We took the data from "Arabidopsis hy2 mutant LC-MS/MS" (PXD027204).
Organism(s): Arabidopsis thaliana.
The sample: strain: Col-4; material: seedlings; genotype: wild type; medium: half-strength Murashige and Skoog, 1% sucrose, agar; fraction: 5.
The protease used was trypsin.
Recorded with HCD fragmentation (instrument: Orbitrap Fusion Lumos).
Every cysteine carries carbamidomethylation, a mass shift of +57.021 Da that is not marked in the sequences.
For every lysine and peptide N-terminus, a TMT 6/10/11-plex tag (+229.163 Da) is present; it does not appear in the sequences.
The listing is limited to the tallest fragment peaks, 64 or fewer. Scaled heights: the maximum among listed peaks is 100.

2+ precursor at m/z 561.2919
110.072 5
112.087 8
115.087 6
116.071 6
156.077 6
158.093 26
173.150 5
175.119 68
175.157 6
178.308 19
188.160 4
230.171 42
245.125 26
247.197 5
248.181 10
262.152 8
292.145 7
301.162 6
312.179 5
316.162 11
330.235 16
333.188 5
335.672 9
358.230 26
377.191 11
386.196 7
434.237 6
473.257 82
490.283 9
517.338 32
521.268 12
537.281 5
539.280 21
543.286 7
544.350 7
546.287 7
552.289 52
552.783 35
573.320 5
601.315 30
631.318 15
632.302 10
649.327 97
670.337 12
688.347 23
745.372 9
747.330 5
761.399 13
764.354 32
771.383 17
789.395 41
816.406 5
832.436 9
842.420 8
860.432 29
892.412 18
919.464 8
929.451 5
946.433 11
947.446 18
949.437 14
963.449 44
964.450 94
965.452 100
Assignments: 175.119: y1 +R; 262.152: y2 +S; 333.188: y3 +A; 434.237: y4 +T; 521.268: y5 +S; 649.327: y6 +Q; 764.354: y7 +D; 358.230: b1 +Q; 473.257: b2 +D; 601.315: b3 +Q; 688.347: b4 +S; 789.395: b5 +T; 860.432: b6 +A; 158.093: y1-NH3; 245.125: y2-NH3; 316.162: y3-NH3; 631.318: y6-H2O; 632.302: y6-NH3; 747.330: y7-NH3; 670.337: b4-H2O; 771.383: b5-H2O; 842.420: b6-H2O; 929.451: b7-H2O; 330.235: a1; 573.320: a3; 761.399: a5; 832.436: a6; 552.289: prec-H2O++; 552.783: prec-NH3++; 112.087: immonium R-NH3; 230.171: intact tag
Candidate sequences:
1. QDQSTASR (near certain, 99%)
Modified residues: only the fixed ones
Mass error: +1.5 ppm
Share of listed intensity explained: 60%
Cleavages seen: 7 of 7
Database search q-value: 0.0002
Order taken from the database: none